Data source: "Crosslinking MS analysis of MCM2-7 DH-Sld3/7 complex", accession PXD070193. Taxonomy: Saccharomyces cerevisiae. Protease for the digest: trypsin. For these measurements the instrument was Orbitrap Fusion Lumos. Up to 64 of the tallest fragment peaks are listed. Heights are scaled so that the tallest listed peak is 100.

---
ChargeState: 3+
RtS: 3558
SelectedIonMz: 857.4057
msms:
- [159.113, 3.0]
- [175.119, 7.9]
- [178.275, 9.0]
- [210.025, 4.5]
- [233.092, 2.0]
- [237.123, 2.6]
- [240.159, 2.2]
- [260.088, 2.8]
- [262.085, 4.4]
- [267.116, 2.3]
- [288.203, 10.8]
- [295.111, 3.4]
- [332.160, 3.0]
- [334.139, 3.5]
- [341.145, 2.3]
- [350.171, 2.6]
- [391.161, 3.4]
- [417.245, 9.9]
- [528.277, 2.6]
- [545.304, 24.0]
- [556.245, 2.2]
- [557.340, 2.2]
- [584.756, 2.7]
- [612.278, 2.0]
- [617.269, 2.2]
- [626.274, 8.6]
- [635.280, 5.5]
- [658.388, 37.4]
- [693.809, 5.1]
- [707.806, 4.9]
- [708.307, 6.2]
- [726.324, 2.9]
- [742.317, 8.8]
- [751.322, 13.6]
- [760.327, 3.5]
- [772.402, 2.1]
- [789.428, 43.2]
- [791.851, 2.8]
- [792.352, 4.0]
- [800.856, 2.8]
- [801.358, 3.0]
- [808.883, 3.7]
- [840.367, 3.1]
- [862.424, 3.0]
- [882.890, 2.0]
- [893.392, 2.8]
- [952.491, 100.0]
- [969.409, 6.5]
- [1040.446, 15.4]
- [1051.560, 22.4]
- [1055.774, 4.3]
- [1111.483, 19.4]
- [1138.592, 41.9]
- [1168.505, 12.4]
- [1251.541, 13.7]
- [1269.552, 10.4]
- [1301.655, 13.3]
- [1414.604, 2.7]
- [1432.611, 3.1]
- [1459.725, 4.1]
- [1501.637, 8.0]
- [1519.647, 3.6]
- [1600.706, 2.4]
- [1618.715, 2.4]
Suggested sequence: GDSVVMHNEAAGTYSVYMIQELR
Confidence: 99%
Competing matches: none in contention
Mods: none; Chemical formula: C110H172N30O37S2; Monoisotopic mass: 2569.1941 Da; Intensity explained: 86%; Backbone bonds with an ion: 17 of 22; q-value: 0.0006; From protein: Origin recognition complex subunit 1 (ORC1, P54784); Order taken from the database: G1-S3, V4-H7
Fragment matches:
952.491 y(7)
789.428 y(6)
1138.592 y(9)
658.388 y(5)
545.304 y(4)
1051.560 y(8)
1111.483 b(11)
1040.446 b(10)
1251.541 b(13)-H2O
751.322 b(15)-H2O^2
1301.655 y(10)
1168.505 b(12)
288.203 y(2)
1269.552 b(13)
417.245 y(3)
626.274 b(13)-H2O^2
1501.637 b(15)-H2O
175.119 y(1)
969.409 b(9)
708.307 b(7)-H2O
635.280 b(13)^2
707.806 b(14)-H2O^2
1459.725 y(12)
1519.647 b(15)
760.327 b(15)^2
295.111 int. YM
1432.611 b(14)
840.367 b(8)
801.358 b(16)-H2O^2+i
332.160 int. YSV-H2O
726.324 b(7)
260.088 b(3)
800.856 b(16)-H2O^2
584.756 b(12)^2
1414.604 b(14)-H2O
350.171 int. YSV
528.277 y(4)-NH3
1600.706 b(16)-H2O
1618.715 b(16)
267.116 int. YM-CO
341.145 b(4)-H2O
556.245 b(11)^2
772.402 y(6)-NH3